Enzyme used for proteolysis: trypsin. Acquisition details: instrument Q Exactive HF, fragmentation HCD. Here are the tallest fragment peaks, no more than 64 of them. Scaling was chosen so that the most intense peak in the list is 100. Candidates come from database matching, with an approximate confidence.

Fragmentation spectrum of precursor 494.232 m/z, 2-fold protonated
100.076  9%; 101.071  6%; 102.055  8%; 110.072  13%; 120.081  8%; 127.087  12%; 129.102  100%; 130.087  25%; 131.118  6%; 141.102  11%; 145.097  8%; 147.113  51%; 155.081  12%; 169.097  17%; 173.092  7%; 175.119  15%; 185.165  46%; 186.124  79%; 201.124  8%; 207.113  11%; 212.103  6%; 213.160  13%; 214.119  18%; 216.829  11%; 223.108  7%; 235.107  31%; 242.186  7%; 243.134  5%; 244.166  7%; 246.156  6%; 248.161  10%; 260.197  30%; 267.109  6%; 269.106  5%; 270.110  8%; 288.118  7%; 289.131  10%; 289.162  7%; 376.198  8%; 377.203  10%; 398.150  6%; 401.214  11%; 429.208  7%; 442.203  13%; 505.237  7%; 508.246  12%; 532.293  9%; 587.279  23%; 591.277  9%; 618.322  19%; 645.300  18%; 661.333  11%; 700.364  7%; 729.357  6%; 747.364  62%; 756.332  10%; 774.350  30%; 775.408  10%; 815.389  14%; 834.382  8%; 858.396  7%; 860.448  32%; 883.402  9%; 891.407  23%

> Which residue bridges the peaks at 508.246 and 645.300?
The distance between the peaks is 137.054, which fits the residue mass of histidine (H), 137.059.

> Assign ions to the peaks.
147.113: y1; 377.203: y3; 508.246: y4; 645.300: y5; 774.350: y6; 214.119: b2; 129.102: y1-18; 130.087: y1-17; 756.332: y6-18; 186.124: a2; 398.150: int(EHM); 102.055: imm(E); 110.072: imm(H)

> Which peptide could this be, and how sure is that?
NVEHMTEK, confident

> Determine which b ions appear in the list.
b2.